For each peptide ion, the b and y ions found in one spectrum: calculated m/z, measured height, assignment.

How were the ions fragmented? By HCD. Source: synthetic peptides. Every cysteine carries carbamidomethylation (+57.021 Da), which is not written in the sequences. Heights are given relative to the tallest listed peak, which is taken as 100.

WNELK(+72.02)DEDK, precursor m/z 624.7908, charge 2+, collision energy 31
mz[147.11]=40 [y(1)]; mz[262.14]=100 [y(2)]; mz[301.13]=14 [b(2)]; mz[353.67]=2 [y(5)^2]; mz[391.18]=14 [y(3)];
mz[430.17]=5 [b(3)]; mz[506.21]=24 [y(4)]; mz[531.75]=1 [y(8)^2]; mz[543.26]=2 [b(4)]; mz[551.74]=1 [b(8)^2];
mz[706.33]=36 [y(5)]; mz[819.41]=24 [y(6)]; mz[948.45]=43 [y(7)]; mz[1062.49]=20 [y(8)]; mz[1102.47]=1 [b(8)]

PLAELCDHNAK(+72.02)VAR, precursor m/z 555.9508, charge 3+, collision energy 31
mz[175.12]=100 [y(1)]; mz[211.14]=88 [b(2)]; mz[246.16]=13 [y(2)]; mz[273.17]=20 [y(4)^2]; mz[345.22]=12 [y(3)];
mz[365.71]=6 [y(6)^2]; mz[411.22]=27 [b(4)]; mz[434.24]=3 [y(7)^2]; mz[468.72]=31 [b(8)^2]; mz[545.34]=10 [y(4)];
mz[571.77]=5 [y(9)^2]; mz[616.38]=18 [y(5)]; mz[661.31]=4 [b(11)^2]; mz[710.85]=8 [b(12)^2]; mz[730.42]=83 [y(6)];
mz[746.37]=2 [b(13)^2]; mz[867.48]=30 [y(7)]; mz[982.51]=15 [y(8)]

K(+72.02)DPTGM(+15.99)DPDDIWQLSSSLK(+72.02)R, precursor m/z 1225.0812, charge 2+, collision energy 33
mz[175.12]=76 [y(1)]; mz[316.15]=60 [b(2)]; mz[375.24]=14 [y(2)]; mz[413.20]=13 [b(3)]; mz[488.32]=24 [y(3)];
mz[575.35]=18 [y(4)]; mz[662.38]=27 [y(5)]; mz[749.42]=99 [y(6)]; mz[833.33]=10 [b(7)]; mz[862.50]=56 [y(7)];
mz[990.56]=65 [y(8)]; mz[1067.51]=15 [y(18)^2]; mz[1176.64]=92 [y(9)]; mz[1289.72]=23 [y(10)]; mz[1404.75]=19 [y(11)];
mz[1616.83]=100 [y(13)]; mz[1731.85]=25 [y(14)]

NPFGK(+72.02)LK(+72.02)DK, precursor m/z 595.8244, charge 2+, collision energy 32
mz[147.11]=64 [y(1)]; mz[212.10]=23 [b(2)]; mz[262.14]=35 [y(2)]; mz[359.17]=20 [b(3)]; mz[365.20]=2 [b(6)^2];
mz[388.23]=15 [y(5)^2]; mz[416.19]=1 [b(4)]; mz[416.74]=1 [y(6)^2]; mz[462.26]=39 [y(3)]; mz[490.28]=15 [y(7)^2];
mz[538.80]=57 [y(8)^2]; mz[575.34]=38 [y(4)]; mz[616.31]=11 [b(5)]; mz[729.39]=3 [b(6)]; mz[775.46]=24 [y(5)];
mz[832.48]=100 [y(6)]; mz[929.51]=4 [b(7)]; mz[979.55]=40 [y(7)]; mz[1076.60]=6 [y(8)]

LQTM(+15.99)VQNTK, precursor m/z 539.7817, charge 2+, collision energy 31
mz[147.11]=39 [y(1)]; mz[242.15]=41 [b(2)]; mz[248.16]=13 [y(2)]; mz[343.20]=19 [b(3)]; mz[362.20]=24 [y(3)];
mz[368.69]=7 [y(6)^2]; mz[490.26]=65 [y(4)]; mz[589.33]=100 [y(5)]; mz[736.37]=14 [y(6)]; mz[837.41]=70 [y(7)];
mz[932.45]=5 [b(8)]; mz[965.47]=2 [y(8)]

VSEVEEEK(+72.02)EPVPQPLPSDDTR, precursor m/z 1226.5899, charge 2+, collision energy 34
mz[175.12]=10 [y(1)]; mz[276.17]=53 [y(2)]; mz[316.15]=13 [b(3)]; mz[391.19]=12 [y(3)]; mz[593.25]=7 [y(5)];
mz[690.31]=51 [y(6)]; mz[802.35]=9 [b(7)]; mz[900.44]=28 [y(8)]; mz[1125.55]=100 [y(10)]; mz[1321.67]=76 [y(12)];
mz[1450.72]=8 [y(13)]; mz[1650.83]=8 [y(14)]

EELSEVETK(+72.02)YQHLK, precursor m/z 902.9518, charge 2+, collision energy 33
mz[147.11]=81 [y(1)]; mz[259.09]=100 [b(2)]; mz[397.26]=32 [y(3)]; mz[525.31]=18 [y(4)]; mz[688.38]=18 [y(5)];
mz[838.43]=52 [y(13)^2]; mz[989.54]=24 [y(7)]; mz[1118.58]=27 [y(8)]; mz[1217.65]=20 [y(9)]

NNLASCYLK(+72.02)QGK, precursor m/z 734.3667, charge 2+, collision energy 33
mz[147.11]=9 [y(1)]; mz[204.13]=12 [y(2)]; mz[229.09]=100 [b(2)]; mz[332.19]=22 [y(3)]; mz[342.18]=51 [b(3)];
mz[413.21]=6 [b(4)]; mz[532.31]=37 [y(4)]; mz[645.39]=17 [y(5)]; mz[808.46]=13 [y(6)]

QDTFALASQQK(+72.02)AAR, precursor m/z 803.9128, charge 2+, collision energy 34
mz[175.12]=28 [y(1)]; mz[244.09]=21 [b(2)]; mz[246.16]=8 [y(2)]; mz[317.19]=9 [y(3)]; mz[345.14]=12 [b(3)];
mz[517.31]=7 [y(4)]; mz[563.25]=9 [b(5)]; mz[645.37]=10 [y(5)]; mz[773.43]=10 [y(6)]; mz[860.46]=76 [y(7)];
mz[931.50]=100 [y(8)]; mz[1044.58]=75 [y(9)]; mz[1115.62]=56 [y(10)]; mz[1262.69]=27 [y(11)]; mz[1363.73]=22 [y(12)];
mz[1478.76]=5 [y(13)]